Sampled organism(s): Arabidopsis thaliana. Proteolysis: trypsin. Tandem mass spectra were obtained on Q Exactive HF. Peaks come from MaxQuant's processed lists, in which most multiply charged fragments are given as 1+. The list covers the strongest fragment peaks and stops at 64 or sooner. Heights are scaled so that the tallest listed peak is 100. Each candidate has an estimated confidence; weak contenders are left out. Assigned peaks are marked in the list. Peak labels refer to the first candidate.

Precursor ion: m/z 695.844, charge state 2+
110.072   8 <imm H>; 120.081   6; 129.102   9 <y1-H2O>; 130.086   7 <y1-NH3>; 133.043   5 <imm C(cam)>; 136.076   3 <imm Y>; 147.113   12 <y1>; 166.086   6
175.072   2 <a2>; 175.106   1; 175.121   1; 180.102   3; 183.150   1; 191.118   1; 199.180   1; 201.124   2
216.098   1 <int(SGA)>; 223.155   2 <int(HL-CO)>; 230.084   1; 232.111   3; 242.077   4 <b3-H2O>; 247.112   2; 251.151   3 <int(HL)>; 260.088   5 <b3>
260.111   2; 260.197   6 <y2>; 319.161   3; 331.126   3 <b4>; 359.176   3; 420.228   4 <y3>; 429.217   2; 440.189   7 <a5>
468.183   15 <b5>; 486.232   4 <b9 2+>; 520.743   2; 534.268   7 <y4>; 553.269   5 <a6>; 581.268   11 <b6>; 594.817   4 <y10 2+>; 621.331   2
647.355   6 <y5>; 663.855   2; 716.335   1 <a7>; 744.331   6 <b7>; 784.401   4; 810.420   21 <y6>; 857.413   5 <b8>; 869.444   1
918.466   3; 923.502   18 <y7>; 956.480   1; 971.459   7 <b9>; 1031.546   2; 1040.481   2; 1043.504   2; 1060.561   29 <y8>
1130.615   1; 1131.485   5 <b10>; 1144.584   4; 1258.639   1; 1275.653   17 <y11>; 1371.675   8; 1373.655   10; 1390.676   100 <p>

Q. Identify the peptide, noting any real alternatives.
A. DSGAHLYLNC[Carbamidomethyl]LK
Estimated confidence: high, 99%

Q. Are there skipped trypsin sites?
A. Zero missed sites.